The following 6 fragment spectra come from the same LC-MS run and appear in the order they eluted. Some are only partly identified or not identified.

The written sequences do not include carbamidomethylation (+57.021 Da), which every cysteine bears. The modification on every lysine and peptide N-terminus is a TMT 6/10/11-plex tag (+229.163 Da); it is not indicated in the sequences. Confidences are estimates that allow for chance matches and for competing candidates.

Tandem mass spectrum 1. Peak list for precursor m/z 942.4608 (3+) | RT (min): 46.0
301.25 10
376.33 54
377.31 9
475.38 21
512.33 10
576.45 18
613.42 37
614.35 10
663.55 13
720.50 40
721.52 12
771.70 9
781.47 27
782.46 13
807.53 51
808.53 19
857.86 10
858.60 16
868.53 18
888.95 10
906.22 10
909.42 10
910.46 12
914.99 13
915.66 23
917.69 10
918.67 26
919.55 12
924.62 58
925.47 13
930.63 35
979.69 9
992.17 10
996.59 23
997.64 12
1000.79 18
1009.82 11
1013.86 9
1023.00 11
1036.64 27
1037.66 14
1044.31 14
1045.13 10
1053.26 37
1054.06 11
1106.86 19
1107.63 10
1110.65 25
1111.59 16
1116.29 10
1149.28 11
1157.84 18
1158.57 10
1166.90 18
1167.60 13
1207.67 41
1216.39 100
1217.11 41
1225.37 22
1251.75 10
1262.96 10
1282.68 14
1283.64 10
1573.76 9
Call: APNTPASGAN[+0.9840]GDGSM[+15.9949]SQTQSGSTVK
Chance of being right: 90%
Fragment matches: 376.33 y(1); 475.38 y(2); 576.45 y(3); 663.55 y(4); 720.50 y(5); 807.53 y(6); 1036.64 y(8); 1251.75 y(10); 857.86 y(15)^2; 915.66 y(16)^2; 979.69 y(18)^2; 1023.00 y(19)^2; 1157.84 y(22)^2; 301.25 b(1); 512.33 b(3); 613.42 b(4); 781.47 b(6); 868.53 b(7); 996.59 b(9); 1053.26 b(20)^2; 377.31 y(1) isotope; 614.35 b(4) isotope; 721.52 y(5) isotope; 782.46 b(6) isotope; 808.53 y(6) isotope; 997.64 b(9) isotope; 1037.66 y(8) isotope

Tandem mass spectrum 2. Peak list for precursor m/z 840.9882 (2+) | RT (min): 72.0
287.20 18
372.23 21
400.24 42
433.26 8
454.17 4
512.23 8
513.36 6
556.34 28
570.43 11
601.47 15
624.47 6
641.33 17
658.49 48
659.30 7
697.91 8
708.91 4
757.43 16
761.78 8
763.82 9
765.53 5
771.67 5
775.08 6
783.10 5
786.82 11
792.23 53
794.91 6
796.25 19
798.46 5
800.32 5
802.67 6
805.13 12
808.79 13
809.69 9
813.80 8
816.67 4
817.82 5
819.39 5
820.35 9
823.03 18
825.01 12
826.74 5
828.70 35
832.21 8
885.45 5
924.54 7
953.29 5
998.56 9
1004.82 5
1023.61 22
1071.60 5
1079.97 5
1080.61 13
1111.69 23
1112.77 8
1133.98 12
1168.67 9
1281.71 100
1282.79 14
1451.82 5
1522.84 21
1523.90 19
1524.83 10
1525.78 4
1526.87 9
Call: GLP[+15.9949]GP[+15.9949]P[+15.9949]GAVGPAGK
Chance of being right: 90%
Fragment matches: 433.26 y(2); 601.47 y(4); 658.49 y(5); 757.43 y(6); 828.70 y(7); 885.45 y(8); 998.56 y(9); 1111.69 y(10); 556.34 y(10)^2; 1168.67 y(11); 1281.71 y(12); 697.91 y(13)^2; 287.20 b(1); 400.24 b(2); 570.43 b(4); 796.25 b(6); 924.54 b(8); 1023.61 b(9); 1080.61 b(10); 372.23 a(2); 641.33 y(5)-NH3 or y(12)^2; 832.21 p-H2O^2; 659.30 y(5) isotope; 1112.77 y(10) isotope; 1282.79 y(12) isotope

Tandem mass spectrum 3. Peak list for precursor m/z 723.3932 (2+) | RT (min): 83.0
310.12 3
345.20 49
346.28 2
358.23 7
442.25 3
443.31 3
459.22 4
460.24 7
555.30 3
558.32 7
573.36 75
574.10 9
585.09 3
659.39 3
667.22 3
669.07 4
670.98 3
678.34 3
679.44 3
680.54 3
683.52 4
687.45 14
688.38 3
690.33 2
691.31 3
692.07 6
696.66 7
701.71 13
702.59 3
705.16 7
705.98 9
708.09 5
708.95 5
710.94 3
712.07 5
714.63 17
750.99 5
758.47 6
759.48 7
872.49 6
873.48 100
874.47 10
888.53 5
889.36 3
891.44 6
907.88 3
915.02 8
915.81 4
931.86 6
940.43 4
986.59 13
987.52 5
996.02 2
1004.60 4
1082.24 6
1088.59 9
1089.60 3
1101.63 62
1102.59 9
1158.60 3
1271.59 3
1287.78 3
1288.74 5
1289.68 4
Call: QTVEADIN[+0.9840]GLR
Chance of being right: 99%
Fragment matches: 345.20 y(3); 460.24 y(4); 573.36 y(5); 759.48 y(7); 888.53 y(8); 1088.59 y(10); 358.23 b(1); 459.22 b(2); 558.32 b(3); 687.45 b(4); 758.47 b(5); 873.48 b(6); 986.59 b(7); 1101.63 b(8); 1158.60 b(9); 659.39 a(4); 714.63 p-H2O^2; 874.47 b(6) isotope; 889.36 y(8) isotope; 1089.60 y(10) isotope; 1102.59 b(8) isotope

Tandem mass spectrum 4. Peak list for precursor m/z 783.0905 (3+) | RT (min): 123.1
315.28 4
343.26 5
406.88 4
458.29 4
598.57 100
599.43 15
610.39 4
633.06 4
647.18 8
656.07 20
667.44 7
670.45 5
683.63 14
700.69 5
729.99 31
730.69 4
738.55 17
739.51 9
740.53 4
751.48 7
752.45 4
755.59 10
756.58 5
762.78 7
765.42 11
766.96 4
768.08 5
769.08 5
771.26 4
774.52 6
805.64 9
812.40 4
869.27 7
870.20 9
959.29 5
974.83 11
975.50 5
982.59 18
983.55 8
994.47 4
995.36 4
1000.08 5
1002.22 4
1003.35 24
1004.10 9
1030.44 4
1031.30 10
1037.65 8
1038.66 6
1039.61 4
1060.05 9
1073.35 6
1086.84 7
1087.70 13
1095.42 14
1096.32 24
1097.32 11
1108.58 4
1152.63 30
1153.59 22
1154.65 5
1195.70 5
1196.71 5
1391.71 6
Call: LGPLGAP[+15.9949]GEDGRP[+15.9949]GPP[+15.9949]GSIGIR
Chance of being right: 70%
Alternatives: another sequence or form (prob. 30%)
Fragment matches: 458.29 y(4); 812.40 y(8); 406.88 y(8)^2; 982.59 y(10); 1195.70 y(12); 598.57 y(12)^2; 656.07 y(13)^2; 805.64 y(16)^2; 974.83 y(20)^2; 1003.35 y(21)^2; 343.26 b(1); 610.39 b(4); 667.44 b(5); 738.55 b(6); 1037.65 b(9); 1152.63 b(10); 683.63 b(12)^2; 1002.22 b(19)^2; 315.28 a(1); 739.51 b(6) isotope; 983.55 y(10) isotope; 1038.66 b(9) isotope; 1153.59 b(10) isotope

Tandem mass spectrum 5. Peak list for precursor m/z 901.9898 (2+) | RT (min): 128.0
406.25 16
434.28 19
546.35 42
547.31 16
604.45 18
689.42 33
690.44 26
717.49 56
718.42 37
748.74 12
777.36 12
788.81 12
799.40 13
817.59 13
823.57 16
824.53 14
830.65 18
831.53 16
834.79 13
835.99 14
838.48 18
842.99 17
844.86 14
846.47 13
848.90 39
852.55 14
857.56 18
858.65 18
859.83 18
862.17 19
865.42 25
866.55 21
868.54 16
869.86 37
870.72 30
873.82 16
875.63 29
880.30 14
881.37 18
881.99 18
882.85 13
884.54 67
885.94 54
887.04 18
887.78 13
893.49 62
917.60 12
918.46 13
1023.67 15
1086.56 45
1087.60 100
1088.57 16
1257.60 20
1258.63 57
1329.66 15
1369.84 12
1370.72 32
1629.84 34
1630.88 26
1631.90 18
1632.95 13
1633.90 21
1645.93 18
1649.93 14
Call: none found

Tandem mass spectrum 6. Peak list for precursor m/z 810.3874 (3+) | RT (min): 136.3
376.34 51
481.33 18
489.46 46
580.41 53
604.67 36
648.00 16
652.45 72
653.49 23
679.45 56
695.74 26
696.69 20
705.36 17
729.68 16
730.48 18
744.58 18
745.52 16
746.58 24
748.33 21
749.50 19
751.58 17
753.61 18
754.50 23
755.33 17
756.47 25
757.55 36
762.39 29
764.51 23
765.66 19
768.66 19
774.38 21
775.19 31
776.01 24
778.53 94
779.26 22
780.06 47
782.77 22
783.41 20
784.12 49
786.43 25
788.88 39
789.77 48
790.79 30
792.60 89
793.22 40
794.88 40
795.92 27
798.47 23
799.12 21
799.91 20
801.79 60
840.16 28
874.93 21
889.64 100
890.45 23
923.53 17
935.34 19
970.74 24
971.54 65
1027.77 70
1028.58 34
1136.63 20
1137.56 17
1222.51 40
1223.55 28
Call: SYTYM[+15.9949]ESDPEDDVYLK
Chance of being right: 90%
Fragment matches: 376.34 y(1); 489.46 y(2); 652.45 y(3); 751.58 y(4); 604.67 y(8)^2; 705.36 y(10)^2; 744.58 b(4); 1222.51 b(8); 782.77 b(11)^2; 840.16 b(12)^2; 889.64 b(13)^2; 1027.77 b(15)^2; 653.49 y(3) isotope; 1223.55 b(8) isotope

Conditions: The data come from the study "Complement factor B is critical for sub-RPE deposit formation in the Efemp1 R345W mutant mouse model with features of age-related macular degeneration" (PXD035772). In terms of species, the sample is from Mus musculus. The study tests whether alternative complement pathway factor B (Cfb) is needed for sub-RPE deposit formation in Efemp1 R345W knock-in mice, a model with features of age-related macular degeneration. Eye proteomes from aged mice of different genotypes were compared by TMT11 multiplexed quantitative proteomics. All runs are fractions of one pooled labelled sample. Enzyme used for proteolysis: trypsin. Acquisition details: instrument Orbitrap Fusion Lumos, fragmentation CID. Fragment m/z values are accurate only to about 0.5.